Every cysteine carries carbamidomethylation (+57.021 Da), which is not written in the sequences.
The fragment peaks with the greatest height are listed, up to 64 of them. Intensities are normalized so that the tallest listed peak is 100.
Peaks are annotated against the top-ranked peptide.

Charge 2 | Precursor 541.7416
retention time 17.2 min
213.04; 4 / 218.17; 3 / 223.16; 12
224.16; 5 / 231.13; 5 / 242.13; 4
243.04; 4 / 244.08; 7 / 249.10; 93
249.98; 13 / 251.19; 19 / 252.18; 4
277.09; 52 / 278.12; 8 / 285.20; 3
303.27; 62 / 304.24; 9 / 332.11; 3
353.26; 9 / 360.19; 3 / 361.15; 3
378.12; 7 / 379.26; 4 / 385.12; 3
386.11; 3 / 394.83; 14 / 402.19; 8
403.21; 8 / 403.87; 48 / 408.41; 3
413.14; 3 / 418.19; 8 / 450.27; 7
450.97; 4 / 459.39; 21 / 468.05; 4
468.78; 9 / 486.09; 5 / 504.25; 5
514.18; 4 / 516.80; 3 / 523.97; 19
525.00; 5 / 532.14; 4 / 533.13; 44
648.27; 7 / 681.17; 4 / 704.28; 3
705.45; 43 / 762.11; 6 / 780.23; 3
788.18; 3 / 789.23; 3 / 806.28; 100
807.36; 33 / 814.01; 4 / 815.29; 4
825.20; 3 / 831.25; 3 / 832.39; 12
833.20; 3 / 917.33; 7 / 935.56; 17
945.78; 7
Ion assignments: 303.27 -> y2 +KR | 418.19 -> y3 +D | 648.27 -> y5 +DD | 705.45 -> y6 +G | 353.26 -> y6^2+ | 806.28 -> y7 +T | 403.87 -> y7^2+ | 935.56 -> y8 +E | 277.09 -> b2 +FE | 378.12 -> b3 +T | 780.23 -> b7 | 285.20 -> y2-H2O | 394.83 -> y7-H2O^2+ | 917.33 -> y8-H2O | 459.39 -> y8-H2O^2+ | 360.19 -> b3-H2O | 532.14 -> b5-H2O | 249.10 -> a2 | 807.36 -> y7 M+1
Shortlist:
1. FETGDDDKR, 0.99
Modified residues: none
Molecular formula: C44H67N13O19
Mass error: +1.0 ppm
Precursor neutral mass: 1081.469 Da
Termini: one end was not made by the enzyme
Order not fixed by the main ion series: K8-R9

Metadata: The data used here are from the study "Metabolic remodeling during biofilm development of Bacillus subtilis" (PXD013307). The sample derives from Bacillus subtilis subsp. subtilis NCIB 3610 = ATCC 6051 = DSM 10. Experimental condition: strain: NCIB 3610; material: pellicle biofilm cells; time: 32 h. enzyme=trypsin. Fragmentation was carried out by HCD. Fragment tolerance: 0.5 m/z.